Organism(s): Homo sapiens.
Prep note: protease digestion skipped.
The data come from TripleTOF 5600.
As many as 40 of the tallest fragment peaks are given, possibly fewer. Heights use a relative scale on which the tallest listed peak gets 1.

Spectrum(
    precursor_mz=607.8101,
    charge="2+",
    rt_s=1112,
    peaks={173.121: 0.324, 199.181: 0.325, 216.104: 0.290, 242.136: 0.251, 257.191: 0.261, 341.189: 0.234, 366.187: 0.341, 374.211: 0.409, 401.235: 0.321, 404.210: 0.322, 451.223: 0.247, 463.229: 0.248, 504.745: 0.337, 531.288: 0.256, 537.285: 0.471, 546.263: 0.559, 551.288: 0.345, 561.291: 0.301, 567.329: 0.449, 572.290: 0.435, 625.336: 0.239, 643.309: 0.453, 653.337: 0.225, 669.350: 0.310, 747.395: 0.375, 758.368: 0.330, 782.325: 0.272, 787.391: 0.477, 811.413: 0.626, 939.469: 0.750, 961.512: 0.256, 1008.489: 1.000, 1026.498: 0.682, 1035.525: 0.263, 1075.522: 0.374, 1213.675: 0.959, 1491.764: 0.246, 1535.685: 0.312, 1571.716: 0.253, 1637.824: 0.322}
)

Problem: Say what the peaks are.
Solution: y4 at 404.21, y7 at 669.35, b3 at 374.21, b5 at 546.26, b6 at 643.31, b8 at 811.41, b9 at 939.47, b10 at 1026.50, b10-H2O at 1008.49, a2 at 199.18

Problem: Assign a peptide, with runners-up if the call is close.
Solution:
* IIM[Oxidation]DGPPAQSLG (99%)

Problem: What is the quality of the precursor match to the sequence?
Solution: From the calculated m/z, 607.8079, an error of +3.6 ppm follows.

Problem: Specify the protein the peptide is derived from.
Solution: Calcium-transporting ATPase type 2C member 1 (ATP2C1, P98194), residues 739 to 750; number of other genes with the same peptide: 1.